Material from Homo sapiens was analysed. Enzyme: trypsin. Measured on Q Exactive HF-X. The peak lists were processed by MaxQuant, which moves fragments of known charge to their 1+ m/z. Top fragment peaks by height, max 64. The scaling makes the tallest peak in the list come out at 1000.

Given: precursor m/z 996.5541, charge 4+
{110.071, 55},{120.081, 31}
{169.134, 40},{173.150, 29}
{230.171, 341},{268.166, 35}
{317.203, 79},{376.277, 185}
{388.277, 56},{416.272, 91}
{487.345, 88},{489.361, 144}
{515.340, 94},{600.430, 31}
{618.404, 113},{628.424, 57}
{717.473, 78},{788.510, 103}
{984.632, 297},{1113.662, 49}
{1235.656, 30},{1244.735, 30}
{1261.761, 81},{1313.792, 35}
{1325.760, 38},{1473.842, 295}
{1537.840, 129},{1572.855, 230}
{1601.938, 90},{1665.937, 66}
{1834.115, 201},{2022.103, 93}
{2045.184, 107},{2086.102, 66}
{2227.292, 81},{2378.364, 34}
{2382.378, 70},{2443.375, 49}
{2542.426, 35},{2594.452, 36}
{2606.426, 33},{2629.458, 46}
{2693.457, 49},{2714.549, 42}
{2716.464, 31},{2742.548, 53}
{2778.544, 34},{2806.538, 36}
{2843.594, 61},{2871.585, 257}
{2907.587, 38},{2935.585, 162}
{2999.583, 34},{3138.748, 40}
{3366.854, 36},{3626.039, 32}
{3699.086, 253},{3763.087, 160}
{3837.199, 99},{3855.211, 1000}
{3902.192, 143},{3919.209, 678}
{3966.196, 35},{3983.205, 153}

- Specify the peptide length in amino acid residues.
  The peptide has 30 residues.

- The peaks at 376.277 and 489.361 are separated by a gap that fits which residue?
  Gap: 113.084 | Match: leucine or isoleucine (L/I) | Residue mass: 113.084

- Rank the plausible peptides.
  (tmt)-SVVLM(ox)SHLGRPDGVPM(ox)PDK(tmt)YSLEPVAVELK(tmt) - confident, 98%

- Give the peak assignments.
  imm H = 110.071, tag ion = 230.171, int. PVA = 268.166, b(1) = 317.203, y(1) = 376.277, a(2) = 388.277, b(2) = 416.272, a(3) = 487.345, y(2) = 489.361, b(3) = 515.340, a(4) = 600.430, y(3) = 618.404, b(4) = 628.424, y(4) = 717.473, y(5) = 788.510, y(7) = 984.632, b(10)-CH4SO = 1261.761, y(10) = 1313.792, b(10) = 1325.760, b(12)-CH4SO = 1473.842, b(12) = 1537.840, y(12) = 1834.115, b(18)-CH4SO = 2086.102, y(18)-CH4SO = 2382.378, b(19)-CH4SO = 2443.375, y(20)-CH4SO = 2594.452, b(20)-CH4SO = 2606.426, b(21)-CH4SO = 2693.457, b(22)-CH4SO = 2806.538, y(22) = 2871.585, b(23)-CH4SO = 2935.585, b(23) = 2999.583, prec = 3983.205

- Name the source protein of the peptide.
  Phosphoglycerate kinase 1 (PGK1, P00558), residues 57 to 86.

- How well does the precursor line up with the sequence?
  We calculate m/z 996.5543, so the error is -0.2 ppm.

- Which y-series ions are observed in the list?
  y1, y2, y3, y4, y5, y7, y10, y12 and y22.